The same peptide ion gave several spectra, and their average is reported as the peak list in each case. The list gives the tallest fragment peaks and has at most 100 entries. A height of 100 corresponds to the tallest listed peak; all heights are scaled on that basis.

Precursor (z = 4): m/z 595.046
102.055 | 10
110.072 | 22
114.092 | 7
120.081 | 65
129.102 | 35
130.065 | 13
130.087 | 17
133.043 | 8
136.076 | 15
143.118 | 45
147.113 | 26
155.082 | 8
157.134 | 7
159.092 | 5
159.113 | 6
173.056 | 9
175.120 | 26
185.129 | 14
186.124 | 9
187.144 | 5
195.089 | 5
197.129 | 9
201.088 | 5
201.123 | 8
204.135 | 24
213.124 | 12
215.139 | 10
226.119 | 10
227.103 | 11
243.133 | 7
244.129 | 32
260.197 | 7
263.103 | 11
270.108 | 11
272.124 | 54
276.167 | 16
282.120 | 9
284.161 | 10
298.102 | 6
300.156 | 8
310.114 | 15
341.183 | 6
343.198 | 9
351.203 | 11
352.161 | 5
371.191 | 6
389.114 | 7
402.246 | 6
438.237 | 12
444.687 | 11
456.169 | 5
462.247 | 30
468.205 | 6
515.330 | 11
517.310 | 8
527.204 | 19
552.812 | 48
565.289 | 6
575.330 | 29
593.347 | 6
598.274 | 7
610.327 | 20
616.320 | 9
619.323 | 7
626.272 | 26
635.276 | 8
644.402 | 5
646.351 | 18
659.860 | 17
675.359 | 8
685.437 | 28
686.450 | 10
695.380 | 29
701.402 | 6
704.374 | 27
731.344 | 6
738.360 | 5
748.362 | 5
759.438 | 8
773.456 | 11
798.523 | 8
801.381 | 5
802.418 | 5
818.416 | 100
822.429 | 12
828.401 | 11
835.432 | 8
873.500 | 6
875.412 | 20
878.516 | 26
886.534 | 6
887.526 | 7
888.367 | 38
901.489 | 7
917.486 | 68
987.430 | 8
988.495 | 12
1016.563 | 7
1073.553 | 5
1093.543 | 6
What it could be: {"C[Carbamidomethyl]THGAVFDVAVDIRPN[Deamidated]SVSFGK": "probable, 85%"}
Modifications: carbamidomethylation on C1 and deamidation on N16; Chemical formula: C104H161N29O33S; Calculated monoisotopic mass: 2376.1532 Da; Protein's organism: Escherichia coli
Marked peaks: 110.072 -> immonium H | 120.081 -> immonium F | 129.102 -> y_1-H2O | 130.087 -> y_1-NH3 | 133.043 -> a_1 | 147.113 -> y_1 | 186.124 -> y_2-H2O | 204.135 -> y_2 | 351.203 -> y_3 | 438.237 -> y_4 | 444.687 -> b_8++ | 456.169 -> b_4 | 527.204 -> b_5 | 598.274 -> a_6 | 626.272 -> b_6 | 888.367 -> b_8 | 987.430 -> b_9

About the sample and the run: Origin (species): Escherichia coli. How were the ions fragmented? By HCD.